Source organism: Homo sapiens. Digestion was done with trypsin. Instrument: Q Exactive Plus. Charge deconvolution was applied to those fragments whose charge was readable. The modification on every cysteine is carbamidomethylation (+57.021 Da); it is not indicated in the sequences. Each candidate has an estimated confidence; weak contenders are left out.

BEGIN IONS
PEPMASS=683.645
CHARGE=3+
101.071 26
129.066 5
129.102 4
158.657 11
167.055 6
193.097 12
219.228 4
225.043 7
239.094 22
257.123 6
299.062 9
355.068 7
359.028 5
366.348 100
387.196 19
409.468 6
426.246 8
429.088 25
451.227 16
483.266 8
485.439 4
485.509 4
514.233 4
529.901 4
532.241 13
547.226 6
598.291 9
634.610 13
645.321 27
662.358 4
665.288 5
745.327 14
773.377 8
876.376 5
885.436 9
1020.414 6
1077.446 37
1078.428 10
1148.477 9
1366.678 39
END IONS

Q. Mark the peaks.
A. {"y4": 426.246, "y5 +G": 483.266, "y6 +D": 598.291, "y7 +M(+15.99)": 745.327, "y8 +M": 876.376, "y10 +GS": 1020.414, "y11 +G": 1077.446, "y12 +A": 1148.477, "b5": 532.241, "b6 +L": 645.321, "b7 +Q": 773.377, "b5-H2O": 514.233, "int. QAG": 257.123, "Q immonium": 101.071}

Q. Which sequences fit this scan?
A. TPM(+15.99)SVLQQAGGSMM(+15.99)DGPGPR (confidence 98%)

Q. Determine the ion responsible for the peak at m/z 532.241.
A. The peak at m/z 532.241 is assigned to b5, which represents the first 5 residues (TPMSV), charge 1+.

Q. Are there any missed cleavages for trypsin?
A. Zero.